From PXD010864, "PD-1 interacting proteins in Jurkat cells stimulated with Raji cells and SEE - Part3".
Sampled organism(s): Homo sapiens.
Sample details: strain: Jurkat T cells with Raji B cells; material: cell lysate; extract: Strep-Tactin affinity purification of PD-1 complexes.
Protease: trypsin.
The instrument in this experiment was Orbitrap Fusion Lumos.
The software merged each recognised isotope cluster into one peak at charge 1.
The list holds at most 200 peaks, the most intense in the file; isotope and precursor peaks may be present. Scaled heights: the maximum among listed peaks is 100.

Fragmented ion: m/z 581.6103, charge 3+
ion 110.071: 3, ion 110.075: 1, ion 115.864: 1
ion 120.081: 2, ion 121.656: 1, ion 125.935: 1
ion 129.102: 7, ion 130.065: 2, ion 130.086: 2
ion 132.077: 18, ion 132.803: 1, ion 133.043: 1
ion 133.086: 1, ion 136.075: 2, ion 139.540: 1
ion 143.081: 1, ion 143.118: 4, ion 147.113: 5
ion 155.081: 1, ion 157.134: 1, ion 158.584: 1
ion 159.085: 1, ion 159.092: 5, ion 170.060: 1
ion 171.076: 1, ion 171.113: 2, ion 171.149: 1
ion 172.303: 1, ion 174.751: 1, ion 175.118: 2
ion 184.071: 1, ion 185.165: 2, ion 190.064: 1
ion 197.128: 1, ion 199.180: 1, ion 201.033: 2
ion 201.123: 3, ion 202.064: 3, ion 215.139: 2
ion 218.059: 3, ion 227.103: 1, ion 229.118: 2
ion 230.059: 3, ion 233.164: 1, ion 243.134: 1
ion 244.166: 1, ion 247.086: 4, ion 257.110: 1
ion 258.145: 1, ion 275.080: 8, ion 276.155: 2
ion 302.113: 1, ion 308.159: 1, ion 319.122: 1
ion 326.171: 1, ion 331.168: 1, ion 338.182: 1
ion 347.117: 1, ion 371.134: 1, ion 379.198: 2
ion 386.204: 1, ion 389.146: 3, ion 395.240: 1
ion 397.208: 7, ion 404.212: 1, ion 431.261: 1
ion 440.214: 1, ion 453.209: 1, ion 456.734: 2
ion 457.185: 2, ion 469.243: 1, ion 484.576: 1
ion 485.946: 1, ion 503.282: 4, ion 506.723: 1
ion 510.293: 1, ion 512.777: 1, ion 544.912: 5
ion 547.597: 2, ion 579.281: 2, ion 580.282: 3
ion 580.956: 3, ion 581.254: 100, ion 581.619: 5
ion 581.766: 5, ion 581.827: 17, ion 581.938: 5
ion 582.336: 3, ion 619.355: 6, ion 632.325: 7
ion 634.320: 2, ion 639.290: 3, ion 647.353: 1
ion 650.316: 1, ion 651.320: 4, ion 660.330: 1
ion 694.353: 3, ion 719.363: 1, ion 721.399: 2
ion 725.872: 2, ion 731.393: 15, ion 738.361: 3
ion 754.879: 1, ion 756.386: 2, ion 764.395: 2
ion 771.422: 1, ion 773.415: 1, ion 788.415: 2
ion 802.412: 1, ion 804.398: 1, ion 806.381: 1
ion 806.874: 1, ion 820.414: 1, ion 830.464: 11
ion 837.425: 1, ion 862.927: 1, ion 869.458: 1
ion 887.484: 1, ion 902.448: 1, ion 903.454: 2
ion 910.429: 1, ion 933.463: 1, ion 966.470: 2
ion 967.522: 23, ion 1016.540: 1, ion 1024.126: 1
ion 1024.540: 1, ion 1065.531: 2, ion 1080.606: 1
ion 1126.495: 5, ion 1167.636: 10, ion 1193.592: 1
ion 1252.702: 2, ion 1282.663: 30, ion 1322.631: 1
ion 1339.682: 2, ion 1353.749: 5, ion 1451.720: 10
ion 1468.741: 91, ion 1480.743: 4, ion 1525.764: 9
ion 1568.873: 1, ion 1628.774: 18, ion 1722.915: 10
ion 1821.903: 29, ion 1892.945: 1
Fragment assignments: y1 147.113 | y2 276.155 | y3 404.212 | y4 503.282 | y5 632.325 | y6 731.393 | y7 830.464 | y8 967.522 | y9 1080.606 | y10 1167.636 | y11 1339.682 | y12 1525.764 | b2 218.059 | b7²⁺ 457.185 | b8²⁺ 506.723 | y1-H2O 129.102 | y1-NH3 130.086 | y2-H2O 258.145 | y3-H2O 386.204 | y12-NH3²⁺ 754.879 | a2 190.064 | int SIH 338.182 | Imm-H 110.071 | Imm-C(cam) 133.043 | Imm-W 159.092
Shortlist:
- GC[Carbamidomethyl]WD[Carbamidomethyl]SIHVVEVQEK, 50%
- [Carbamidomethyl]-GC[Carbamidomethyl]WDSIHVVEVQEK, 30%
The doubt is over which residue is modified.
Observed mass: 1741.809 Da